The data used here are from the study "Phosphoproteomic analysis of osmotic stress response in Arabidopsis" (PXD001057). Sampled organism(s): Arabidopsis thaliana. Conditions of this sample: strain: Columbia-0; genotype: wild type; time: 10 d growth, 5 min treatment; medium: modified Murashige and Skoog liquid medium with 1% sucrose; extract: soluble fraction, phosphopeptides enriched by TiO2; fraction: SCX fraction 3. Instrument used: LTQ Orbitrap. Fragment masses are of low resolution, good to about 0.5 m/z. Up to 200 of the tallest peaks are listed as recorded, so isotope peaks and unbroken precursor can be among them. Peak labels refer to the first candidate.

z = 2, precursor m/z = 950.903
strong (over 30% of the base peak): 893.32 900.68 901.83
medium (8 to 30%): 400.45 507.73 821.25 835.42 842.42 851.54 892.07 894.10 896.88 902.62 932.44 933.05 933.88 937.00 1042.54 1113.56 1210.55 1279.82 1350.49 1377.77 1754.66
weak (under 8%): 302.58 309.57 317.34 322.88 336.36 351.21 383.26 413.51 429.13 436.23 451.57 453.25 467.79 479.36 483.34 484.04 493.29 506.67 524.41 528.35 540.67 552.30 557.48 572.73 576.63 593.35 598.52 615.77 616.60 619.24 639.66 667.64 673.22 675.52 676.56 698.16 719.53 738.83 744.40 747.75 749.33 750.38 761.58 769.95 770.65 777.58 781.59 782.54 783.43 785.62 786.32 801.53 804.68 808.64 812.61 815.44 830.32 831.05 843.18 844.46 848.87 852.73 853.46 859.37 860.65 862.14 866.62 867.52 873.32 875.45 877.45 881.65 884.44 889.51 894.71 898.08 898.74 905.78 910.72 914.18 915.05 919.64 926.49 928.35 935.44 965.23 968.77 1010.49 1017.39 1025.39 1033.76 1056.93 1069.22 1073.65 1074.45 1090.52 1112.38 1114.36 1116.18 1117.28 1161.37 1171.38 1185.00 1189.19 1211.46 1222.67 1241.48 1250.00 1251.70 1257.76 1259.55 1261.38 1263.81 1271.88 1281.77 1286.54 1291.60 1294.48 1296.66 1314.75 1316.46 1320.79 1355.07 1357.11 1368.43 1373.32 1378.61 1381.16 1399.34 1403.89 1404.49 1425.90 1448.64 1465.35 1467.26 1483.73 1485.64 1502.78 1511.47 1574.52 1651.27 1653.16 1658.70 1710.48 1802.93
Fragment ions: y3-NH3 at 383.26, y3 at 400.45, b4-NH3 at 436.23, b5 at 524.41, y4 at 528.35, b6-H3PO4 at 593.35, b8-NH3 at 842.42, b8 at 859.37, precursor-H3PO4^2 at 901.83, y8 at 1042.54, y9 at 1113.56, y10 at 1210.55, y10+i at 1211.46, y11-H3PO4 at 1279.82, b11 at 1286.54, y12-H3PO4 at 1350.49, y11 at 1377.77, y11+i at 1378.61, b13-H3PO4 at 1403.89, y12 at 1448.64, b13-H2O at 1483.73, y14 at 1658.70
Peptide candidates:
* QNPLAS[Phospho]PAPS[Phospho]YSQPQR (confidence 0.55)
* QNPLAS[Phospho]PAPSYS[Phospho]QPQR (confidence 0.40)
* QNPLAS[Phospho]PAPSY[Phospho]SQPQR (confidence 0.05)
The site of the modification is ambiguous.
Observed mass: 1899.791 Da